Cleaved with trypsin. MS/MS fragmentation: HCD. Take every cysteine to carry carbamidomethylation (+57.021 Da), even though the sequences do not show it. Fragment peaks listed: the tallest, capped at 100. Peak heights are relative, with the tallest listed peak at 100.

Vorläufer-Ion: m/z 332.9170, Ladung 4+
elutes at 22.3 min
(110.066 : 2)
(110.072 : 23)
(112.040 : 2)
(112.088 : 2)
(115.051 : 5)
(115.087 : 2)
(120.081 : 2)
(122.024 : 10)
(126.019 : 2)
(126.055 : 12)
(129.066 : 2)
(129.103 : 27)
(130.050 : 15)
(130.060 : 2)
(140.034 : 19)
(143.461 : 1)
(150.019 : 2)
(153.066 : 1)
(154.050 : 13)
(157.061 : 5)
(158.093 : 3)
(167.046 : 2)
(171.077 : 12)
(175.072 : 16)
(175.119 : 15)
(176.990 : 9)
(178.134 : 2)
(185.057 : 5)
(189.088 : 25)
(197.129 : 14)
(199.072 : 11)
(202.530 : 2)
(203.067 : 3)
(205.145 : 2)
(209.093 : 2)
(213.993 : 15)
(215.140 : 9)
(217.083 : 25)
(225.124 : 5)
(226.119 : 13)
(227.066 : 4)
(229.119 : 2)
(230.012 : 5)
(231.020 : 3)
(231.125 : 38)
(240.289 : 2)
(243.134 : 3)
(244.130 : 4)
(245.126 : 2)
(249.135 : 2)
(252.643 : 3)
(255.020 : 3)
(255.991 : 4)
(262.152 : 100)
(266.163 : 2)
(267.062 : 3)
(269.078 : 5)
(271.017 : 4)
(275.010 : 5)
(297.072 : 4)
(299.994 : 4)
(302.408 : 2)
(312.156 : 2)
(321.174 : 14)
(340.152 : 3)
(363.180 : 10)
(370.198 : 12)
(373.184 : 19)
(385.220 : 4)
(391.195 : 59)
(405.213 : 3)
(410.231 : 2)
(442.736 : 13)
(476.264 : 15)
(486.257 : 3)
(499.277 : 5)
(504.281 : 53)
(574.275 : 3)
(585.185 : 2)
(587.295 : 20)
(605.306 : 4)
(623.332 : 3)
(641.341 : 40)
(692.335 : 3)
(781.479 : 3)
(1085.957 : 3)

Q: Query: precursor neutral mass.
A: That works out to 1327.639 Da: (m/z − 1.00728) × 4.

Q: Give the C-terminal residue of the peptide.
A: Arginine, written R.

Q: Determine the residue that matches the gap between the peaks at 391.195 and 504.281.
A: The two peaks differ by 113.086; this matches leucine or isoleucine (L/I), residue mass 113.084.

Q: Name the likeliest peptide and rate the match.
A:
#1 DSELDKHLESR, probability 99%

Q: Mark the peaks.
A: 110.072 immonium H, 112.088 immonium R-NH3, 158.093 y1-NH3, 175.072 a2, 175.119 y1, 185.057 b2-H2O, 189.088 int SE-CO, 199.072 int SE-H2O, 203.067 b2, 215.140 int EL-CO, 217.083 int SE, 225.124 int EL-H2O, 229.119 int LD, 243.134 int EL, 244.130 y4-NH3++, 245.126 y2-NH3, 252.643 y4++, 262.152 y2, 266.163 int KH, 321.174 y5++, 373.184 y3-H2O, 385.220 y6++, 391.195 y3, 405.213 y10+++, 442.736 y7++, 486.257 int ELDK, 499.277 y8++, 504.281 y4, 623.332 y5-H2O, 641.341 y5

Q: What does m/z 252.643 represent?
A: Ion: y4++. m/z: 252.643. Corresponds to the last 4 residues (LESR), charge 2+.

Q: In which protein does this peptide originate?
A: Protein phosphatase 1B (PPM1B, O75688), residues 309 to 319.